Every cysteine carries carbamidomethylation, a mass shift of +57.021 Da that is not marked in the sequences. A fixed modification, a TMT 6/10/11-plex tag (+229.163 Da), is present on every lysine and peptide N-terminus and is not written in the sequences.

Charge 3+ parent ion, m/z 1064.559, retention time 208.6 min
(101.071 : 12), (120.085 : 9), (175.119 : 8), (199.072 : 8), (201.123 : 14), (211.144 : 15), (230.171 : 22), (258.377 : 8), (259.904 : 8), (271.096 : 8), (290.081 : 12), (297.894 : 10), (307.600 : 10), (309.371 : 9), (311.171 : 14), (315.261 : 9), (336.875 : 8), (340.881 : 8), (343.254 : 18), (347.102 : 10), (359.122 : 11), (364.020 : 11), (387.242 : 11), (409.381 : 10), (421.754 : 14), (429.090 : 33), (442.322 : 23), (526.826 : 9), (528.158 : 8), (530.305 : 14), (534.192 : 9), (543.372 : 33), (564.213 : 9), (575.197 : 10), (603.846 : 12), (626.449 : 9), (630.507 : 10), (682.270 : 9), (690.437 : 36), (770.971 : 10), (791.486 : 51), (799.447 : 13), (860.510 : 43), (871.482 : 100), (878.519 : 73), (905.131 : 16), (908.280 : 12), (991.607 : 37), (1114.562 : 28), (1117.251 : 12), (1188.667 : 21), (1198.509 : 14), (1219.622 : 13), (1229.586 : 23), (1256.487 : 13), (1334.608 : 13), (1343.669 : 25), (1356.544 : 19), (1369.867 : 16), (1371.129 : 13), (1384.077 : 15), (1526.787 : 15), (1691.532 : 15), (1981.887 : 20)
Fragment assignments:
| m/z | ion |
|---|---|
| 175.119 | y1+ |
| 530.305 | y4+ |
| 871.482 | y7+ |
| 1114.562 | y9+ |
| 1229.586 | y10+ |
| 1526.787 | y13+ |
| 343.254 | b1+ |
| 442.322 | b2+ |
| 543.372 | b3+ |
| 690.437 | b4+ |
| 791.486 | b5+ |
| 878.519 | b6+ |
| 991.607 | b7+ |
| 860.510 | b6-H2O+ |
| 1188.667 | b9-H2O+ |
| 315.261 | a1+ |
| 201.123 | int(VT) |
| 211.144 | int(PL) |
| 290.081 | int(CE) |
| 347.102 | int(GCE) |
| 359.122 | int(DNE) |
| 101.071 | imm(Q) |
| 230.171 | intact tag |
Putative IDs: {"LVTFTSLQSLGCEALLDNEPLMNQLR": "almost certain"}
Chemical formula: C136[13C]4H232N35[15N]O44S2
Explained intensity: 56%
Bonds covered: 13 of 25
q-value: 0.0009

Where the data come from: Sampled organism(s): Cyprinodon variegatus. Recorded for this sample: run type: fraction series; material: liver; sex: male; TMT mix: 5 ethinyl estradiol 100 ng/L pools and 5 solvent control (DMSO) pools; time: 7 days exposure. The digesting enzyme was trypsin. The peptides were measured on LTQ Orbitrap Elite.